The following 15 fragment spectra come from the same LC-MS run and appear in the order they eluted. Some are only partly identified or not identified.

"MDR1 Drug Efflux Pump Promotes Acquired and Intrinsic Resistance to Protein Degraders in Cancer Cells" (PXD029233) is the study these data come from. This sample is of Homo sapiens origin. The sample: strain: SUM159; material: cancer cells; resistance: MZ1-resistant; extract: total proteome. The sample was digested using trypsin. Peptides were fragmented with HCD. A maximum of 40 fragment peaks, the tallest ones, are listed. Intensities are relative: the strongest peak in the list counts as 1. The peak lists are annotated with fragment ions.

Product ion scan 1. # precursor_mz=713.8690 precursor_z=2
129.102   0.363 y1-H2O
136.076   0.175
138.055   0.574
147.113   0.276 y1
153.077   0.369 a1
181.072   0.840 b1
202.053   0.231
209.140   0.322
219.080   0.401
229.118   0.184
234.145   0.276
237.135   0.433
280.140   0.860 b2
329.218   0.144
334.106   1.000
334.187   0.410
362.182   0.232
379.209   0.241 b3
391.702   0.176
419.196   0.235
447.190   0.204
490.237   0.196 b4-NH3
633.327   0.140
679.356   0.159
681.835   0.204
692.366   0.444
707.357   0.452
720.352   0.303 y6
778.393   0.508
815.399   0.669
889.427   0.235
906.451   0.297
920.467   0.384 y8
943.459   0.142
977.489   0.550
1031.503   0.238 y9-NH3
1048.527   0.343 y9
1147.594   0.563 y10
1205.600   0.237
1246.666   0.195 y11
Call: [Carbamyl]-HVVQSISTQQEK
Reliability: fairly high

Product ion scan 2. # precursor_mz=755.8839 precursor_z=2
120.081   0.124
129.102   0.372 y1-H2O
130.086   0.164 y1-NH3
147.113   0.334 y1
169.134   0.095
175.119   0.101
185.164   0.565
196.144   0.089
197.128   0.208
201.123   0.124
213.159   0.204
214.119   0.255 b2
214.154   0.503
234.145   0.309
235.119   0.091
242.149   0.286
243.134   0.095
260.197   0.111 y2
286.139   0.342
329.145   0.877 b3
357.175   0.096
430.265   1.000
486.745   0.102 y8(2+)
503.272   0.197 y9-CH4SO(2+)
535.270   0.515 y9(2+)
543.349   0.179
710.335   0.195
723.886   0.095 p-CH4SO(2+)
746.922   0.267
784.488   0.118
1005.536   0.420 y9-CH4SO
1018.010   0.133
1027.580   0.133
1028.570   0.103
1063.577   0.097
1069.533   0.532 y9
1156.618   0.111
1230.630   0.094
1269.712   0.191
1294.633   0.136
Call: [Carbamyl]-AVDIPHM[Oxidation]DIEALK
Reliability: fairly high

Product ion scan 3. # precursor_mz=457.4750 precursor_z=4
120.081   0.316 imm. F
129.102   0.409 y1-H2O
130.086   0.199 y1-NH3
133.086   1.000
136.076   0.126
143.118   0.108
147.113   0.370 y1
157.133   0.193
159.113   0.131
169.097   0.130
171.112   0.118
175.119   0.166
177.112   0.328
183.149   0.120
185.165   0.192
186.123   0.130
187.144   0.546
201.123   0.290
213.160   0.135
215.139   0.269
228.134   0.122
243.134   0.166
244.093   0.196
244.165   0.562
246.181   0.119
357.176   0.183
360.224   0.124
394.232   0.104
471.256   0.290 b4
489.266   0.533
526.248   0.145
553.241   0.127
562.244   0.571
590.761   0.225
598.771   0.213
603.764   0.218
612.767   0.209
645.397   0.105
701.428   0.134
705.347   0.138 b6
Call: KEVNFSVDQNTSSENK selected as M+1
Reliability: low

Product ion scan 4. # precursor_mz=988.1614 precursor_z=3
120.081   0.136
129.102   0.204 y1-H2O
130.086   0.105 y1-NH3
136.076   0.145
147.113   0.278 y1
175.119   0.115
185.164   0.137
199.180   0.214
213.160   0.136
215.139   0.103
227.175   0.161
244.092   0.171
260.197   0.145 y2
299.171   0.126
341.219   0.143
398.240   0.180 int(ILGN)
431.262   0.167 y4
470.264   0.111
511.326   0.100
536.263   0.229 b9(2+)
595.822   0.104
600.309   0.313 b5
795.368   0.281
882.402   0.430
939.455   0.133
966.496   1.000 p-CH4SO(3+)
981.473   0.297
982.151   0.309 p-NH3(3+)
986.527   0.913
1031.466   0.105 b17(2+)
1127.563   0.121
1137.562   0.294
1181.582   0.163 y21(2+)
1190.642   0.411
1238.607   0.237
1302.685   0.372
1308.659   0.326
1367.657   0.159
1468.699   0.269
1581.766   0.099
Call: RITNDAREDEM[Oxidation]EENLTQVGSILGNLK selected as M+1
Reliability: low

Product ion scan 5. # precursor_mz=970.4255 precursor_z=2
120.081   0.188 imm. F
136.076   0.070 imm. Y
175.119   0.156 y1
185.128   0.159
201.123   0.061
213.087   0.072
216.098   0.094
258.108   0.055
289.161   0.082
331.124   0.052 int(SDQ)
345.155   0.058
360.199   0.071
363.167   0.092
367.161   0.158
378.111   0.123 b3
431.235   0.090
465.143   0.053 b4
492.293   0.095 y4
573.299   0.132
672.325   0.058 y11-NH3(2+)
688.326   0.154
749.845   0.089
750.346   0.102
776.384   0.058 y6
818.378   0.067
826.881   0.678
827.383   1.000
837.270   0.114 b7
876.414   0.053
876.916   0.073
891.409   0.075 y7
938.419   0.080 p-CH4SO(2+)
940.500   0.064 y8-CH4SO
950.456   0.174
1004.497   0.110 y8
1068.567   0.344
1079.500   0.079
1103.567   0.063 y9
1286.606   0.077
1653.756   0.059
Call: C[Pyro-carbamidomethyl]YASDQEVLDM[Oxidation]HGFLR
Reliability: medium

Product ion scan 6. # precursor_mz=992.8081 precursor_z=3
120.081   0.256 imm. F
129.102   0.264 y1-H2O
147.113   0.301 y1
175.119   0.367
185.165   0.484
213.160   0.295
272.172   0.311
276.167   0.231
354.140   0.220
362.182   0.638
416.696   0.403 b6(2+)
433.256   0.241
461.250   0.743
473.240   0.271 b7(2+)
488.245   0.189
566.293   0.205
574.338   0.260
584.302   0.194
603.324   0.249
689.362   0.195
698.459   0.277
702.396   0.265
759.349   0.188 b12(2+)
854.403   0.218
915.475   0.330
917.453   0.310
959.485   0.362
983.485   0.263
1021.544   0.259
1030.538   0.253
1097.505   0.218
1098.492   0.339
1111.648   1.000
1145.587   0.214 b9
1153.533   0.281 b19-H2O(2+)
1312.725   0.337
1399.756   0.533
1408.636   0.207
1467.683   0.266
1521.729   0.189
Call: RNFNYHILSPC[Carbamidomethyl]DLSNYTDLAM[Oxidation]STVK selected as M+1
Reliability: low

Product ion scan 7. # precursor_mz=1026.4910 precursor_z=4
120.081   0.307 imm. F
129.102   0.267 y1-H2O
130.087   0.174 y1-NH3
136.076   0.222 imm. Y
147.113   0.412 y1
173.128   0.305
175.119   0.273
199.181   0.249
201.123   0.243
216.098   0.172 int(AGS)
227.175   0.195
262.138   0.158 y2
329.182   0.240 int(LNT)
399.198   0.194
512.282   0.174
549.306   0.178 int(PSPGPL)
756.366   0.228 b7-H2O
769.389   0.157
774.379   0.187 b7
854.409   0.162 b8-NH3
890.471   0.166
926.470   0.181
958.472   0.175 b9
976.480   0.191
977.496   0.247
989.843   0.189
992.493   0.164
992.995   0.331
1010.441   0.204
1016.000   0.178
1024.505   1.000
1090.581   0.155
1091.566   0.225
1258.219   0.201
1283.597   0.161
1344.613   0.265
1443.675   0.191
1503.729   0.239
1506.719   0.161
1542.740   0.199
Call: TPQNFSVPSPGPLNTPVNPSSVM[Oxidation]SPAGSSQAEEQQYLDK selected as M+1
Reliability: very low
Could also be: TPQNFSVPSPGPLNTPVN[Deamidated]PSSVM[Oxidation]SPAGSSQAEEQQYLDK - very low
The 1 Da shift has two readings: isotope or deamidation.

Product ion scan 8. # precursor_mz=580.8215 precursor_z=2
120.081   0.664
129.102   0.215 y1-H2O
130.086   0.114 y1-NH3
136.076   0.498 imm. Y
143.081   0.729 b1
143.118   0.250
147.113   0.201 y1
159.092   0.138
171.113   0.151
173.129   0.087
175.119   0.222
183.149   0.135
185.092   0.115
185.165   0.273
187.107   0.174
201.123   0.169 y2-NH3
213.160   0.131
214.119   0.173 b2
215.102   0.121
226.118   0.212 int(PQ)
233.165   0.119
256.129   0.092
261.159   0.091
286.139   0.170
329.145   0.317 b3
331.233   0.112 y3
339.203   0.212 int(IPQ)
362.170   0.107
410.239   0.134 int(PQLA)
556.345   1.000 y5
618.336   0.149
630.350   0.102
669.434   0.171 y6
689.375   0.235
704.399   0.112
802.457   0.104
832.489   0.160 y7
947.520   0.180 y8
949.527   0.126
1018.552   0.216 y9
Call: [Carbamyl]-VADYIPQLAK
Reliability: fairly high

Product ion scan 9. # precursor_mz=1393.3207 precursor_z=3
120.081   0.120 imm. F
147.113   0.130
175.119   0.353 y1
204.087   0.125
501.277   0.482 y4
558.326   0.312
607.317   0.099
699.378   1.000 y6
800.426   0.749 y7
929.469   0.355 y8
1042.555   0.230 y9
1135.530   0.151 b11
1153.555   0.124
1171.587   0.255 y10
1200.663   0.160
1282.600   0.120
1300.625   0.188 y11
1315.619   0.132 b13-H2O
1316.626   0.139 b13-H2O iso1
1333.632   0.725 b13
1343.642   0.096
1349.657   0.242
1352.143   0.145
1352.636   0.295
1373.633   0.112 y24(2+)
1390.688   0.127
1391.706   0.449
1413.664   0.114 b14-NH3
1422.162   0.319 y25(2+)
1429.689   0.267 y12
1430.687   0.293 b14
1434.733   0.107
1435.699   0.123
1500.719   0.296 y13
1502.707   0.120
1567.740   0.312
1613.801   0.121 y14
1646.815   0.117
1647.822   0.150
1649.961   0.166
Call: GLGC[Carbamidomethyl]QTLGPHNPTPPPSLDM[Oxidation]FAEELAEEELETPTPTQR selected as M+2
Reliability: fairly high

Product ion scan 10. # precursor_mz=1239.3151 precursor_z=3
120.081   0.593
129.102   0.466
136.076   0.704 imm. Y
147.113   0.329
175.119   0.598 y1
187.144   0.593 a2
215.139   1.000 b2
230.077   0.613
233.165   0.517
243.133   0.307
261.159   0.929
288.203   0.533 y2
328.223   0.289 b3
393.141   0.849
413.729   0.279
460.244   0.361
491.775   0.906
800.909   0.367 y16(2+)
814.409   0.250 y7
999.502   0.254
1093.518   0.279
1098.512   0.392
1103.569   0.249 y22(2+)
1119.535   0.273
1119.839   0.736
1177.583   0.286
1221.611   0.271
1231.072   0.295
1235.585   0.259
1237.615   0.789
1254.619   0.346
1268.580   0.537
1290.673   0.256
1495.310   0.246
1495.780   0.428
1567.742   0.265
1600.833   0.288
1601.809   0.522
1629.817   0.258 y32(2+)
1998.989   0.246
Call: TLLEGPDPAELLLM[Oxidation]GSYLGKPGPPQPAAAPEGQDLR selected as M+1
Reliability: low

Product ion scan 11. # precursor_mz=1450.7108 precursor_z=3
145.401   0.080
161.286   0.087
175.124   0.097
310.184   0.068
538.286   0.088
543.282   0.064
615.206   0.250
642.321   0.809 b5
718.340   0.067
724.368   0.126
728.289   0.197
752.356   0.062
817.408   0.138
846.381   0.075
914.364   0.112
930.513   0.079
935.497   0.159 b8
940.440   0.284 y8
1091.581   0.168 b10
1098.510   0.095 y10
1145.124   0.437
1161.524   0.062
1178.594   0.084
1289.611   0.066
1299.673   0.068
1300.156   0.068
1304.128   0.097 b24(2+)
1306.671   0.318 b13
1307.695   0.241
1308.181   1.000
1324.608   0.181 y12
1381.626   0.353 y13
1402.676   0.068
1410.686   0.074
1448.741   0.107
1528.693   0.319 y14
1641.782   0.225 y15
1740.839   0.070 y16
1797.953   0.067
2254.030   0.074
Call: RLQEDPPVGVSGAPSENNIM[Oxidation]QWNAVIFGPEGTPFEDGTFK selected as M+3
Reliability: low
Could also be: RLQEDPPVGVSGAPSEN[Deamidated]NIM[Oxidation]QWNAVIFGPEGTPFEDGTFK selected as M+2 - very low; RLQEDPPVGVSGAPSENN[Deamidated]IM[Oxidation]QWNAVIFGPEGTPFEDGTFK selected as M+2 - very low; RLQEDPPVGVSGAPSENNIM[Oxidation]QWN[Deamidated]AVIFGPEGTPFEDGTFK selected as M+2 - very low
The 1 Da shift has two readings: isotope or deamidation.

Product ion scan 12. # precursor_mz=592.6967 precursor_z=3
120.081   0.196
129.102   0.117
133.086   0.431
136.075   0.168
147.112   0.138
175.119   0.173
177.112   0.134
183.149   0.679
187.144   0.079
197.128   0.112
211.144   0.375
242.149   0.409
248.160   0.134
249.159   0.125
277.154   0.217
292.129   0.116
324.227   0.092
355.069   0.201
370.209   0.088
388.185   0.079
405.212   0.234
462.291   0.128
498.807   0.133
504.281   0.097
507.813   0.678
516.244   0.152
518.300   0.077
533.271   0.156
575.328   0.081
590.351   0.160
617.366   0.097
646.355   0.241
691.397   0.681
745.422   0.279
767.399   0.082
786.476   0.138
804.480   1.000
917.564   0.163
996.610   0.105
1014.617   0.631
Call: none found

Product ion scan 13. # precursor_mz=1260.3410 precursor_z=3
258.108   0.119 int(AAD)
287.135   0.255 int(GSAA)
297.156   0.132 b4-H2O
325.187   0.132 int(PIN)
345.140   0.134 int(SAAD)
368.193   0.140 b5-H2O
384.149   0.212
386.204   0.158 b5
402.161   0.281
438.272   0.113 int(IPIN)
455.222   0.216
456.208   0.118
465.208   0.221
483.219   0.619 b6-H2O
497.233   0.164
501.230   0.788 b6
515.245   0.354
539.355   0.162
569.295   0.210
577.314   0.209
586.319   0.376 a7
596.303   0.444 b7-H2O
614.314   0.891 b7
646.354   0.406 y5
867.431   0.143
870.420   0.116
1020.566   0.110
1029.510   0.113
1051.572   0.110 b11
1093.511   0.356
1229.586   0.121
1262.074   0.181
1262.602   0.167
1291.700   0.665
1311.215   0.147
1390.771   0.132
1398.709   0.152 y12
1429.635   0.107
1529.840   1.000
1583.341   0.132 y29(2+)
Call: VGSAADIPINISETDLSLLTATVVPPSGREEP[Oxidation]C[Carbamidomethyl]LLK
Reliability: very low

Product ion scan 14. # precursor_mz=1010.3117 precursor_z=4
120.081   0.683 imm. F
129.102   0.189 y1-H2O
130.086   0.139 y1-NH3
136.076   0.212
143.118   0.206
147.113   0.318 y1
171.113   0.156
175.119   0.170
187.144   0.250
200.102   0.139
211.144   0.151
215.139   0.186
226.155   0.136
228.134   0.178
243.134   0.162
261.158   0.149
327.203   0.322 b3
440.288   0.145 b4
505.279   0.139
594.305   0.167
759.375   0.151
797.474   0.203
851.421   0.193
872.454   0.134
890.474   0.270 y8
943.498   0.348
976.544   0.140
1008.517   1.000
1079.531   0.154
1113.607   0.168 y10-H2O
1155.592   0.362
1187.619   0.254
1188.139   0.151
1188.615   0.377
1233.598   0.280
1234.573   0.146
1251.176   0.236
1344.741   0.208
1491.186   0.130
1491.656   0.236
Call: VLNLPPENLITSISAVPISQKEEVADFQLSVDSLLEK selected as M+2
Reliability: very low
Could also be: VLNLPPENLITSISAVPISQ[Deamidated]KEEVADFQLSVDSLLEK selected as M+1 - very low; VLNLPPENLITSISAVPISQKEEVADFQ[Deamidated]LSVDSLLEK selected as M+1 - very low
The 1 Da shift has two readings: isotope or deamidation.

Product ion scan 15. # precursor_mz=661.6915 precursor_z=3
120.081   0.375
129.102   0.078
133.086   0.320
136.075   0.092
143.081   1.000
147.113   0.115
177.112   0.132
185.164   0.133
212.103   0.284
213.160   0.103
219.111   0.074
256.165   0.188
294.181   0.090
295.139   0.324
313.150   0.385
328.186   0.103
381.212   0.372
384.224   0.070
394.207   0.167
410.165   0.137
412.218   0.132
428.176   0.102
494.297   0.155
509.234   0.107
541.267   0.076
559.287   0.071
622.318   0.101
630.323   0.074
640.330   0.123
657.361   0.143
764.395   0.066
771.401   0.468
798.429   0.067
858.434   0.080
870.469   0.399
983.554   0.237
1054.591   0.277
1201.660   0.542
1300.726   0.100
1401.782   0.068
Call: no reliable match